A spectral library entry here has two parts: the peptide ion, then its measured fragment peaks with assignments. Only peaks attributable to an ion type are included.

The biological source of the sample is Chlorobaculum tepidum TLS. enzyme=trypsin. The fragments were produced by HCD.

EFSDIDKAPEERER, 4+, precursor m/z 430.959
886.438	54 (y7)
869.410	74 (y7-NH3)
815.398	187 (y6)
798.372	181 (y6-NH3)
722.854	79 (y12 2+)
701.321	49 (y5-NH3)
679.338	79 (y11 2+)
621.825	275 (y10 2+)
589.306	52 (y4)
565.283	999 (y9 2+)
556.772	95 (y9-NH3 2+)
556.278	58 (y9-H2O 2+)
507.770	871 (y8 2+)
499.254	42 (y8-NH3 2+)
482.239	181 (y12 3+)
460.262	40 (y3)
453.228	122 (y11 3+)
443.722	547 (y7 2+)
414.886	107 (y10 3+)
408.204	628 (y6 2+)
399.691	101 (y6-NH3 2+)
377.191	55 (y9 3+)
359.677	39 (y5 2+)
346.140	42 (b3-H2O)
315.166	43 (int. DKA)
304.162	63 (y2)
295.156	410 (y4 2+)
286.151	89 (y2-H2O)
259.108	104 (b2-H2O)
249.123	117 (a2)
244.129	125 (int. DK)
230.635	65 (y3 2+)
229.118	97 (int. DI)
227.103	60 (int. PE)
209.092	66 (int. PE-H2O)
203.066	179 (int. SD)
201.123	340 (int. DI-CO)
199.107	38 (int. PE-CO)
Confidence: almost certain

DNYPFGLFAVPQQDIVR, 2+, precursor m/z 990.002
1586.866	142 (y14)
1490.815	51 (y13 isotope)
1489.823	46 (y13)
1342.746	145 (y12)
1285.724	77 (y11)
1172.641	332 (y10)
1025.573	253 (y9)
954.535	204 (y8)
855.467	999 (y7)
838.441	44 (y7-NH3)
681.357	36 (int. PQQDIV)
677.255	26 (b6-NH3)
633.340	78 (int. PFGLFA)
582.287	43 (int. PQQDI)
562.303	62 (int. PFGLF)
502.297	26 (y4)
485.267	17 (y4-NH3)
469.204	80 (int. PQQD)
415.233	83 (int. PFGL)
393.140	22 (b3)
389.218	26 (int. GLFA)
387.271	121 (y3)
357.176	19 (int. QDI)
354.177	39 (int. PQQ)
318.182	28 (int. FGL)
302.150	203 (int. PFG)
274.187	32 (y2)
261.123	21 (int. YP)
245.128	88 (int. PF)
233.128	19 (int. YP-CO)
230.077	234 (b2)
226.118	44 (int. PQ)
217.133	112 (int. PF-CO)
213.050	43 (b2-NH3)
212.066	21 (b2-H2O)
202.082	41 (a2)
Confidence: almost certain

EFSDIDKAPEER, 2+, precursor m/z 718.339
1159.558	553 (y10)
1072.528	171 (y9)
957.498	319 (y8)
906.420	127 (b8)
888.410	111 (b8-H2O)
844.415	999 (y7)
729.389	768 (y6)
709.333	362 (precursor-H2O 2+)
653.818	79 (y11 2+)
601.293	684 (y5)
580.283	205 (y10 2+)
536.767	49 (y9 2+)
530.257	822 (y4)
513.230	84 (y4-NH3)
479.252	52 (y8 2+)
479.177	128 (b4)
461.167	197 (b4-H2O)
431.177	88 (int. SDID)
350.135	66 (int. FSD)
346.139	119 (b3-H2O)
332.124	50 (int. FSD-H2O)
316.151	48 (int. SDI)
304.161	505 (y2)
277.118	155 (b2)
259.107	234 (b2-H2O)
249.123	769 (a2)
244.129	84 (int. DK)
229.118	122 (int. DI)
203.066	89 (int. SD)
201.123	82 (int. DI-CO)
Confidence: almost certain